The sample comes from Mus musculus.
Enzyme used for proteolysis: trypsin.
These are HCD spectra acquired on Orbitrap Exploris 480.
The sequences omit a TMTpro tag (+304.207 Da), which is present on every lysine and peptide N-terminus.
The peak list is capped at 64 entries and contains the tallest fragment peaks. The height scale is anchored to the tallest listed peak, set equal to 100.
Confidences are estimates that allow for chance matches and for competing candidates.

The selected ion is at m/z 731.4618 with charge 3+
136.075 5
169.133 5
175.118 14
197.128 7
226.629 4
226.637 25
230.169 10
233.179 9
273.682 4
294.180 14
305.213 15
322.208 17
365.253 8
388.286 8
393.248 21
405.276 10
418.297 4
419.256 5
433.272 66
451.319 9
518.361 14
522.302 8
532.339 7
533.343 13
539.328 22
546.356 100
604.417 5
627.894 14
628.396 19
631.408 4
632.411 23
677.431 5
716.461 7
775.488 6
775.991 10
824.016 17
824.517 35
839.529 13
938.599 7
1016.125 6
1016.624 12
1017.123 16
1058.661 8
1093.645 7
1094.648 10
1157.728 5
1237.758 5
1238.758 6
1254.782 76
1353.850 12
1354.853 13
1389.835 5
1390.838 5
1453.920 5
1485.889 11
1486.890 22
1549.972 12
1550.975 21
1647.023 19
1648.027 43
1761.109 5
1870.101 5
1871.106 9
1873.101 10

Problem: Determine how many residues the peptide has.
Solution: Residue count: 15.

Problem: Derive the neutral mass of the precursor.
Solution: 2191.364 Da = 3 × (m/z − 1.00728).

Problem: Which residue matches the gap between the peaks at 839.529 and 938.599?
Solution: gap=99.070; residue=valine (V); residue mass=99.068

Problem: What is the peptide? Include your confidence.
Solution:
- QLPPVVPVSKPGPLR, probability 99%

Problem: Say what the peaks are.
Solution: int PV-CO = 169.133, y1 = 175.118, int PV = 197.128, int PPV = 294.180, whole tag = 305.213, int PPVV = 393.248, a1 = 405.276, b1 = 433.272, a2 = 518.361, y5-NH3 = 522.302, y5 = 539.328, b2 = 546.356, y9++ = 627.894, y9++ isotope = 628.396, y10++ = 677.431, int PVSK = 716.461, y12++ = 775.488, y12++ isotope = 775.991, y13++ = 824.016, b5 = 839.529, b6 = 938.599, y7 = 1058.661, y8 = 1157.728, y9-NH3 = 1237.758, y9-NH3 isotope = 1238.758, y9 = 1254.782, y10 = 1353.850, y10 isotope = 1354.853, y12 = 1549.972, y12 isotope = 1550.975, y13 = 1647.023

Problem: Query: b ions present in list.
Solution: b1, b2, b5 and b6.